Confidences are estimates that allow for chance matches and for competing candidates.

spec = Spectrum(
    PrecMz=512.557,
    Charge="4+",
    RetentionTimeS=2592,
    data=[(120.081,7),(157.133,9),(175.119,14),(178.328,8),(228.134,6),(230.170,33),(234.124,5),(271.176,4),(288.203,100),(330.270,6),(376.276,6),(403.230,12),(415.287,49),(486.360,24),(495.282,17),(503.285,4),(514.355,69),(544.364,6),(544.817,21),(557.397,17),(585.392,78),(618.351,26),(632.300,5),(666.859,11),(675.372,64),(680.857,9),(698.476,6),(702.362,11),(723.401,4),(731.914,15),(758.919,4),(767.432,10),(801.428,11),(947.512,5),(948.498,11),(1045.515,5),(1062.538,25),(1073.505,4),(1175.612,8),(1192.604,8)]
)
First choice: K(+229.16)GVAINFVK(+229.16)NDDIR (confidence 99%)
Modifications: a TMT 6/10/11-plex tag on K1 and a TMT 6/10/11-plex tag on K9 | Formula: C86[13C]8H157N23[15N]2O25 | Monoisotopic mass: 2046.1992 Da | Intensity explained: 83% | Cleavages seen: 11 of 13 | Source protein: Eukaryotic initiation factor 4A-III (EIF4A3, P38919) | Protein's organism: Homo sapiens | Measured neutral mass: 2046.199 Da | Order taken from the database: K1-G2, N10-D11
Fragment assignments: {"imm. F": 120.08, "y1": 175.12, "int IN": 228.13, "cleaved tag": 230.17, "y2-NH3": 271.18, "y2": 288.20, "a1": 330.27, "y3": 403.23, "b2": 415.29, "a3": 486.36, "y6++": 495.28, "b3": 514.36, "y7++": 544.82, "a4": 557.40, "b4": 585.39, "y8++": 618.35, "y5": 632.30, "y9-NH3++": 666.86, "y9++": 675.37, "b5": 698.48, "int K(+229.16)NDD": 702.36, "y10-NH3++": 723.40, "y10++": 731.91, "y11-NH3++": 758.92, "y11++": 767.43}

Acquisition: Organism: Homo sapiens. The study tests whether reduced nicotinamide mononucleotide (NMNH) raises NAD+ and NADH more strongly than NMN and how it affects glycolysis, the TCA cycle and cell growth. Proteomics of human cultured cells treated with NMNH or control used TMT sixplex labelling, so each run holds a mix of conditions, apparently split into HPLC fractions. Recorded for this sample: material: cultured cells. The proteins were cleaved with trypsin. Fragmentation was carried out by HCD, with Orbitrap Fusion Lumos as the instrument.